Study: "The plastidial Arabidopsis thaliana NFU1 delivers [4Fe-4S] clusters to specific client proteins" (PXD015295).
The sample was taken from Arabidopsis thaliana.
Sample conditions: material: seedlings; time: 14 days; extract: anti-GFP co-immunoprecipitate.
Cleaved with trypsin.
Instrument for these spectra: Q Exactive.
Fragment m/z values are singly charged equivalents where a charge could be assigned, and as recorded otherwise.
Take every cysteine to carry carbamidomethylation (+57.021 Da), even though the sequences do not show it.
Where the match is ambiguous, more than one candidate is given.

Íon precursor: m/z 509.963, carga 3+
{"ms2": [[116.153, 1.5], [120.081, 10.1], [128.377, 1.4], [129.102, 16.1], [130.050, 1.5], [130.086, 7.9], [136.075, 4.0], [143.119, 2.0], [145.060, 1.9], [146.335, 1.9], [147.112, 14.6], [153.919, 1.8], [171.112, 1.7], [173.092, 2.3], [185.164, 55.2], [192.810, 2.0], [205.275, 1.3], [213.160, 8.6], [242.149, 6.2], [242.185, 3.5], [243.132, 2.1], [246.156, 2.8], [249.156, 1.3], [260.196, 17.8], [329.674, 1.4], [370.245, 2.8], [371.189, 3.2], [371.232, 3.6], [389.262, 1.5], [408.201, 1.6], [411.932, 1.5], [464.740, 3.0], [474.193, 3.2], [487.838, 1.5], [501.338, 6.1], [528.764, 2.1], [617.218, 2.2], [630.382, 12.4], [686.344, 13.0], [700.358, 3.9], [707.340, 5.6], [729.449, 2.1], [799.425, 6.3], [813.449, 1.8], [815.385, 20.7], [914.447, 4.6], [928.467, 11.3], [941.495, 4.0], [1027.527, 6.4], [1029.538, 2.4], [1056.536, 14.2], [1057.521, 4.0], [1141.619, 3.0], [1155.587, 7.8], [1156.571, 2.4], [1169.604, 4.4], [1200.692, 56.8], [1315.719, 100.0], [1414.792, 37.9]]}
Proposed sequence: LVDSRDIVELQLK
P(correct): 0.99
Modified residues: none; Matched intensity: 72%; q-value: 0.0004; Observed mass: 1526.867 Da
Labelled peaks: 147.112 [y1], 260.196 [y2], 501.338 [y4], 630.382 [y5], 729.449 [y6], 1200.692 [y10], 1315.719 [y11], 1414.792 [y12], 213.160 [b2], 686.344 [b6], 799.425 [b7], 129.102 [y1-18], 130.086 [y1-17], 242.185 [y2-18], 370.245 [y3-18], 371.232 [y3-17], 185.164 [a2], 242.149 [int(LQ)], 243.132 [int(EL)], 371.189 [int(ELQ)], 474.193 [int(DSRD)]